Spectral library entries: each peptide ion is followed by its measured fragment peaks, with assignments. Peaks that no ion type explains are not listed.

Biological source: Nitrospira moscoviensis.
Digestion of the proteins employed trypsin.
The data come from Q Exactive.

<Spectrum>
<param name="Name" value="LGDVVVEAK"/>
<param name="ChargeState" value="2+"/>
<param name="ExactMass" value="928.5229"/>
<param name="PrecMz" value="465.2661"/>
<mzs>72.081 84.081 86.096 129.101 130.085 143.117 147.112 171.112 171.148 187.106 199.143 215.101 218.148 272.122 286.138 314.169 328.184 329.180 347.190 371.190 446.258 545.326 644.392 759.421 816.441</mzs>
<intensities>10.7 3.1 100.0 6.6 2.4 9.8 6.5 12.1 2.4 5.1 5.0 3.2 12.7 5.8 13.5 4.4 2.8 8.3 6.0 5.8 9.2 8.6 4.7 4.9 8.4</intensities>
<label>"Imm-V" "Imm-K-17" "Imm-L/I" "y1-18" "y1-17" "a2" "y1" "b2" "int(VV-28)" "int(DV-28)" "int(VV)" "int(DV)" "y2" "int(GDV)" "b3" "int(DVV)" "int(VVE)" "y3-18" "y3" "int(GDVV)" "y4" "y5" "y6" "y7" "y8"</label>
</Spectrum>
P(correct): 0.99

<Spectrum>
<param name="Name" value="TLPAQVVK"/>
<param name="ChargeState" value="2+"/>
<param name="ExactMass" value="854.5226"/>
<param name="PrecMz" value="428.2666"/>
<mzs>70.066 72.081 74.060 84.045 84.081 86.097 101.071 129.102 130.086 141.101 147.112 169.097 187.143 197.128 215.138 228.133 246.180 297.154 321.201 345.249 396.222 495.290 544.343 641.396</mzs>
<intensities>29.8 7.7 3.8 3.8 9.5 100.0 20.6 8.3 4.1 4.9 9.8 4.9 94.4 4.8 8.6 4.1 4.3 28.4 20.7 3.8 22.8 3.9 8.9 14.7</intensities>
<label>"Imm-P" "Imm-V" "a1" "Imm-Q-17" "Imm-K-17" "Imm-L/I" "Imm-Q" "y1-18" "y1-17" "int(PA-28)" "y1" "int(PA)" "a2" "b2-18" "b2" "int(QV)" "y2" "int(PAQ)" "y6^2" "y3" "int(PAQV)" "int(PAQVV)" "y5" "y6"</label>
</Spectrum>
P(correct): 0.99

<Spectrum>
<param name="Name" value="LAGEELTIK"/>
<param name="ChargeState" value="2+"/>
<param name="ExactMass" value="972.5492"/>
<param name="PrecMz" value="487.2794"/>
<mzs>74.060 84.045 84.081 86.097 102.055 129.102 130.086 147.112 157.133 185.128 187.071 361.242 474.326 789.431 860.460</mzs>
<intensities>3.2 4.4 13.9 100.0 3.7 11.1 4.8 10.4 33.4 15.0 3.0 4.4 2.6 9.8 8.0</intensities>
<label>"Imm-T" "Imm-E-18" "Imm-K-17" "Imm-L/I" "Imm-E" "y1-18" "y1-17" "y1" "a2" "b2" "int(GE)" "y3" "y4" "y7" "y8"</label>
</Spectrum>
P(correct): 0.99

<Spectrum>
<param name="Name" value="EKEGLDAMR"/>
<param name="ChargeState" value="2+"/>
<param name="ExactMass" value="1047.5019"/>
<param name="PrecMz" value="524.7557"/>
<mzs>84.044 84.081 86.097 102.055 104.053 112.087 158.092 175.118 240.133 258.144 286.138 306.158 369.176 377.194 387.185 460.233 492.221 515.748 605.304 662.326 773.356 774.345 791.368</mzs>
<intensities>12.2 60.0 33.7 22.7 17.7 26.8 10.2 93.6 90.1 11.3 16.8 9.7 17.5 70.2 14.2 17.0 42.4 12.9 13.8 97.0 19.5 8.1 100.0</intensities>
<label>"Imm-E-18" "Imm-K-17" "Imm-L/I" "a1" "Imm-M" "Imm-R-17" "y1-17" "y1" "b2-18" "b2" "int(GLD)" "y2" "b3-18" "y3" "b3" "y8^2" "y4" "parent-18^2" "y5" "y6" "y7-18" "y7-17" "y7"</label>
</Spectrum>
P(correct): 0.99